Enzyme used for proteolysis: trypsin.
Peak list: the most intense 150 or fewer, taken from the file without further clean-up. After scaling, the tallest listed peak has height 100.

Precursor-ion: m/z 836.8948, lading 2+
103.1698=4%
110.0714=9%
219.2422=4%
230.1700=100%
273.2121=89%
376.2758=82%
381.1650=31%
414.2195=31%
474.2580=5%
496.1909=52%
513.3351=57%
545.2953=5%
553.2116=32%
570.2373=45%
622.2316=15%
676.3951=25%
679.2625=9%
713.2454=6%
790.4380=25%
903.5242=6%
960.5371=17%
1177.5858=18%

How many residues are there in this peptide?
10 amino acid residues.

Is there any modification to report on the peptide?
Yes, this peptide carries a TMT 6/10/11-plex tag on the N-terminus, trioxidation on C1, carbamidomethylation on C4 and a TMT 6/10/11-plex tag on K10.

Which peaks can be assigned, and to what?
y_1 +K(tmt)	376.2758
y_2 +H	513.3351
y_3 +Y	676.3951
y_4 +N	790.4380
y_5 +L	903.5242
y_6 +G	960.5371
y_8 +GC(cam)	1177.5858
b_1 +(tmt)-C(triox)	381.1650
b_2 +D	496.1909
b_3 +G	553.2116
b_4 +C(cam)	713.2454
immonium H	110.0714
tag ion	230.1700

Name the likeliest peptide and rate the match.
(tmt)-C(triox)DGC(cam)GLNYHK(tmt) (prob. 90%)

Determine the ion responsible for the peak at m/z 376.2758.
The ion y_1 gives the peak at m/z 376.2758; it corresponds to the last residue (K), charge 1+.